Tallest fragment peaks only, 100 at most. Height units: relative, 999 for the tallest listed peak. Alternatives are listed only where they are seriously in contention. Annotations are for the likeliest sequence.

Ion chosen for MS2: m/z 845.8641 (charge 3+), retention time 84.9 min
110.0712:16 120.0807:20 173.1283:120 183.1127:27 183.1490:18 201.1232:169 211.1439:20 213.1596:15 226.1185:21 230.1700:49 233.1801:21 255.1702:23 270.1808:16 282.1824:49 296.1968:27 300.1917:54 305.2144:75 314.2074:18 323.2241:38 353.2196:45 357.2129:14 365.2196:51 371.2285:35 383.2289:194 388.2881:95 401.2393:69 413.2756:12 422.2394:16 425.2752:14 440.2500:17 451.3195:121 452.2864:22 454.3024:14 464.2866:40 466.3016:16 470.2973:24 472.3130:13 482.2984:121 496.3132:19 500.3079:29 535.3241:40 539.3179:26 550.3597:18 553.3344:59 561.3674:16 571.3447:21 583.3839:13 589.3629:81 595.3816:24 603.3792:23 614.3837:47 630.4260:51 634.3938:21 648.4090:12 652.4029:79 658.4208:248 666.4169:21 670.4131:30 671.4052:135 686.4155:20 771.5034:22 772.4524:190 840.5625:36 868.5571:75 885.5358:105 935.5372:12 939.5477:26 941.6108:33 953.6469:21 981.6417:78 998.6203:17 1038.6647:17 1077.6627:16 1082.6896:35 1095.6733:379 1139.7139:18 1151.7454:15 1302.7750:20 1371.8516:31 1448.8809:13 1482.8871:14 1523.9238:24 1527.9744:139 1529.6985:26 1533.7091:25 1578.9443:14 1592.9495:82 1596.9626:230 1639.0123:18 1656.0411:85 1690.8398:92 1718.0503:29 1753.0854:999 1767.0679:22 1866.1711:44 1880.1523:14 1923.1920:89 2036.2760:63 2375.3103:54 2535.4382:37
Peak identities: 451.3195 [y1 +K[TMTpro]], 614.3837 [y2 +Y], 671.4052 [y3 +G], 772.4524 [y4 +T], 885.5358 [y5 +I], 998.6203 [y6 +I], 1095.6733 [y7 +P], 1527.9744 [y8 +K[TMTpro]], 1656.0411 [y9 +Q], 1753.0854 [y10 +P], 1866.1711 [y11 +I], 1923.1920 [y12 +G], 2036.2760 [y13 +L], 201.1232 [b2 +SL], 300.1917 [b3 +V], 401.2393 [b4 +T], 500.3079 [b5 +V], 670.4131 [b7 +LG], 1077.6627 [y7-H2O], 1639.0123 [y9-NH3], 183.1127 [b2-H2O], 282.1824 [b3-H2O], 383.2289 [b4-H2O], 482.2984 [b5-H2O], 595.3816 [b6-H2O], 652.4029 [b7-H2O], 173.1283 [a2], 472.3130 [a5], 183.1490 [IP-CO internal], 211.1439 [IP internal], 213.1596 [LV internal], 226.1185 [PQ internal], 270.1808 [VLG internal], 296.1968 [LVT-H2O internal], 314.2074 [LVT internal], 371.2285 [TVLG internal], 413.2756 [LVTV internal], 425.2752 [PIIT internal], 561.3674 [QK[TMTpro] internal], 658.4208 [PQK[TMTpro] internal], 771.5034 [IPQK[TMTpro] internal], 868.5571 [PQK[TMTpro]PI internal], 981.6417 [PQK[TMTpro]PII internal], 305.2144 [tag ion]
Likeliest peptide: SLVTVLGIPQK[TMTpro]PIITGYK[TMTpro]
Estimated confidence: almost certain
Modified residues: a TMTpro tag on K11 and a TMTpro tag on K18
Bonds covered: 16 of 17
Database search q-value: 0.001
Protein: Cell adhesion molecule 3 (Cadm3, Q1WIM3)
Position in protein: 120-137
Taxon: Rattus norvegicus
Order not fixed by the main ion series: S1-L2

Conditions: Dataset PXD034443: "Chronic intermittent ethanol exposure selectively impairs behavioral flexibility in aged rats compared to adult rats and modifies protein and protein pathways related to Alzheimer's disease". The sample under study is from Rattus norvegicus. The sample: material: hippocampus; time: aged (70 weeks old at start); tmt mix: ethanol gavage and water gavage rats; fraction: 24. Digestion was done with trypsin. The mass spectrometer was Q Exactive HF.